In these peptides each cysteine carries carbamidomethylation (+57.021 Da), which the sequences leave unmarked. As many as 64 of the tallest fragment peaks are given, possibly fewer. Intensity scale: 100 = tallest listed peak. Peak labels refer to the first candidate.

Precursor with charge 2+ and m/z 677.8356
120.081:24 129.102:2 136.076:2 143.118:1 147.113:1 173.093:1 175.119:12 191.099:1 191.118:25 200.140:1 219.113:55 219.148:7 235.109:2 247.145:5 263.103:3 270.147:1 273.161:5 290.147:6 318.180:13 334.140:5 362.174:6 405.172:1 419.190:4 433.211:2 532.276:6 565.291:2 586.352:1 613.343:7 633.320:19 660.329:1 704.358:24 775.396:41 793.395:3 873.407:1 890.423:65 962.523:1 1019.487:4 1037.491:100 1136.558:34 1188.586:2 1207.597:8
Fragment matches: 175.119: y1+; 290.147: y2+; 419.190: y3+; 532.276: y4+; 633.320: y5+; 704.358: y6+; 775.396: y7+; 890.423: y8+; 1037.491: y9+; 1136.558: y10+; 1207.597: y11+; 219.113: b2+; 318.180: b3+; 1019.487: y9-H2O+; 191.118: a2+; 173.093: internal AT; 219.148: internal VF-CO; 235.109: internal FD-CO; 247.145: internal VF; 263.103: internal FD; 334.140: internal FDA; 362.174: internal VFD; 433.211: internal AVFD; 120.081: imm F
Peptide call: FAVFDAATLEDR
Posterior probability: 99%
Formula: C61H91N15O20
Share of listed intensity explained: 93%

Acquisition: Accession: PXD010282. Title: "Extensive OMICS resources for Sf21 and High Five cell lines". Species in the dataset: Spodoptera frugiperda and Trichoplusia ni. Sample conditions: strain: High Five; material: cells; extract: tryptic peptides, high pH reversed-phase prefractionated; method: MaxQuant Andromeda peak list, HCD FTMS. Protease used: trypsin. Multiply charged fragments may be listed at their singly charged m/z, since the data were charge-deconvoluted.